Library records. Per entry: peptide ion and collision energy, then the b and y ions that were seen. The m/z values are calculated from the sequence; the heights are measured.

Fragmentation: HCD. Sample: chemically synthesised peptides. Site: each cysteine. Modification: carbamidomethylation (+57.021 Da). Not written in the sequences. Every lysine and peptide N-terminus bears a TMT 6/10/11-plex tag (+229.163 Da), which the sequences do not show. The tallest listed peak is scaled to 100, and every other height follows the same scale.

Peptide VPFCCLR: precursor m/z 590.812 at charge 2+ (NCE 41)
175.119	62	y1
288.203	12	y2
329.239	100	b1
378.170	1	y5^2
426.291	6	b2
426.696	3	y6^2
448.234	9	y3
573.360	25	b3
608.264	11	y4
733.390	11	b4
755.333	11	y5
852.385	86	y6
893.421	4	b5

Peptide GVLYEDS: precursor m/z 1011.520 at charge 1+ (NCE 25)
287.192	6	b1
386.260	40	b2
499.344	55	b3
513.183	1	y4
662.407	44	b4
791.450	46	b5
906.477	100	b6

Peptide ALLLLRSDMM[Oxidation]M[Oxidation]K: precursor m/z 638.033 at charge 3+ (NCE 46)
301.207	50	b1
376.276	39	y1
414.291	61	b2
455.326	13	b6^2
498.842	4	b7^2
523.311	3	y2
527.375	100	b3
556.355	73	b8^2
621.876	5	b9^2
640.460	83	b4
753.544	25	b5
1111.704	6	b8

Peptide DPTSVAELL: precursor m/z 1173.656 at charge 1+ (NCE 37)
245.186	2	y2
345.197	100	b1
442.250	7	b2
543.298	16	b3
630.330	53	b4
729.398	29	b5
800.435	30	b6
929.478	27	b7
1042.562	4	b8

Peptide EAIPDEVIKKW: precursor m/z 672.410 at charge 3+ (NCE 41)
205.097	2	y1
359.213	43	b1
430.250	100	b2
460.310	5	y3^2
516.852	5	y4^2
543.334	71	b3
562.355	21	y2
566.386	5	y5^2
630.908	18	y6^2
688.421	2	y7^2
727.437	4	b9^2
736.948	28	y8^2
755.414	24	b5
793.490	2	y9^2
829.008	5	y10^2
884.456	18	b6
919.613	10	y3
983.525	9	b7
1032.697	7	y4
1096.609	6	b8
1260.808	2	y6
1375.835	1	y7
1472.888	12	y8